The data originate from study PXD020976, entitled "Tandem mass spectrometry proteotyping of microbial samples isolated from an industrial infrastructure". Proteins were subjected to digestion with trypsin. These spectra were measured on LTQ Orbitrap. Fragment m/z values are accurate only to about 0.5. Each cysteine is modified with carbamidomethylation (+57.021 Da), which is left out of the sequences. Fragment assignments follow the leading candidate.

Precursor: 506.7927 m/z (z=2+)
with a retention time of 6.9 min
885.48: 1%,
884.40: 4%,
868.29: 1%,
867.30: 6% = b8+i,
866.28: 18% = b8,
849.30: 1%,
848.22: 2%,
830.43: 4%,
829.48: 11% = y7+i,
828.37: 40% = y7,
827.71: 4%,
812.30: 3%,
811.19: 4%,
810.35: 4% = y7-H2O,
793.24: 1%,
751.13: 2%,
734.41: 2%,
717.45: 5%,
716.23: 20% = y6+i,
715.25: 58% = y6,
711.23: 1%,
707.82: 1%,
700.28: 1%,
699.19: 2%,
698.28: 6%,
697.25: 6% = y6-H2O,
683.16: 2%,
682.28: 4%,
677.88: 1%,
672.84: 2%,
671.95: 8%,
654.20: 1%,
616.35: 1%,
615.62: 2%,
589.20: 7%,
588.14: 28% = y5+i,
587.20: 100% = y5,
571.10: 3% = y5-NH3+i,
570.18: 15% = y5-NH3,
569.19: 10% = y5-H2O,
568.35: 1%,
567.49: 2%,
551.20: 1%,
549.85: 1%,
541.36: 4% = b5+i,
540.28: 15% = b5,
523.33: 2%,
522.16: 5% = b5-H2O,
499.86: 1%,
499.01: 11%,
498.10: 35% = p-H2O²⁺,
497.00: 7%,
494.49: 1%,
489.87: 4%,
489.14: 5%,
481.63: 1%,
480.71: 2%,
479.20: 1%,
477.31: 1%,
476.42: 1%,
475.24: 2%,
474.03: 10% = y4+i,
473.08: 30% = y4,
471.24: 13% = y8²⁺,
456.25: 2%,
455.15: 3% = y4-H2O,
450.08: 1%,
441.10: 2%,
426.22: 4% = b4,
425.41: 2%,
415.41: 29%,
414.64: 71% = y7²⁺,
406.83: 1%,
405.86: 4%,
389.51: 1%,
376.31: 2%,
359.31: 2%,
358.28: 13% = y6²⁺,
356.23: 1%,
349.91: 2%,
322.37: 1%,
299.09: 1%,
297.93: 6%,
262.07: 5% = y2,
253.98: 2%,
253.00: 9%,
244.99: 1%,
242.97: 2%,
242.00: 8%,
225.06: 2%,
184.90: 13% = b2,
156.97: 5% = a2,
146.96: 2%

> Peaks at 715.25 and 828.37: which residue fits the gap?
The peaks are 113.12 apart, matching leucine or isoleucine (L/I) with residue mass 113.08.

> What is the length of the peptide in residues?
Peptide length = 9 residues.

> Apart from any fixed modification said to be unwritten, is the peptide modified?
Negative.

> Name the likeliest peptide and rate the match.
1. ALIKNPNDK, confident

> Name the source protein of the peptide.
Amino acid ABC transporter substrate-binding protein (C0Q88_04515, A0A2N4TW99, Ralstonia pickettii), residues 291 to 299; the same sequence is also encoded elsewhere (other genes: 2).

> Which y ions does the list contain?
y2, y4, y5, y6, y7 and y8.